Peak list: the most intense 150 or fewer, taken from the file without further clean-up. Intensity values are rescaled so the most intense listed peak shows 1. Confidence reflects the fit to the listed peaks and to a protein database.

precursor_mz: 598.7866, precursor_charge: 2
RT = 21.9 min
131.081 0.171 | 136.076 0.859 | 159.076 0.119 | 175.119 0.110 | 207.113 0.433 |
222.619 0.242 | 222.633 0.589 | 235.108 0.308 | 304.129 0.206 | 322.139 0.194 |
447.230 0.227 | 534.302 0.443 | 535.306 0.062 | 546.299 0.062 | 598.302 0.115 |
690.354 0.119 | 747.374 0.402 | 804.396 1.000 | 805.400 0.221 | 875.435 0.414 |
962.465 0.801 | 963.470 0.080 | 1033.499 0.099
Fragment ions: [(175.119, "y(1) +R"), (447.230, "y(4) +NAS"), (546.299, "y(5) +V"), (690.354, "y(7) +GS"), (747.374, "y(8) +G"), (804.396, "y(9) +G"), (875.435, "y(10) +A"), (962.465, "y(11) +S"), (1033.499, "y(12) +A"), (235.108, "b(2) +YA"), (322.139, "b(3) +S"), (304.129, "b(3)-18"), (207.113, "a(2)"), (131.081, "int(AS-28)"), (159.076, "int(AS)"), (136.076, "Imm-Y"), (805.400, "y(9)+i"), (963.470, "y(11)+i")]
Peptide matches:
* YASAGGGSVNASR: very high, 99%
Modified residues: none
Molecular formula: C48H77N17O19
Mass error: +0.4 ppm
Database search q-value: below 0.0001
Species: Cajanus cajan
Observed mass: 1195.559 Da
Order not shown by the fragments: G7-S8, N10-S12

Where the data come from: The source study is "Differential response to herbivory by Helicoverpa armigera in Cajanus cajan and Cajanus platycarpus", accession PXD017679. The specimen is from Cajanus cajan. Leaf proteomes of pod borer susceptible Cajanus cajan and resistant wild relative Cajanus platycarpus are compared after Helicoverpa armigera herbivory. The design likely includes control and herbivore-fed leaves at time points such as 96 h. The protease here was trypsin. These spectra were measured on Q Exactive HF.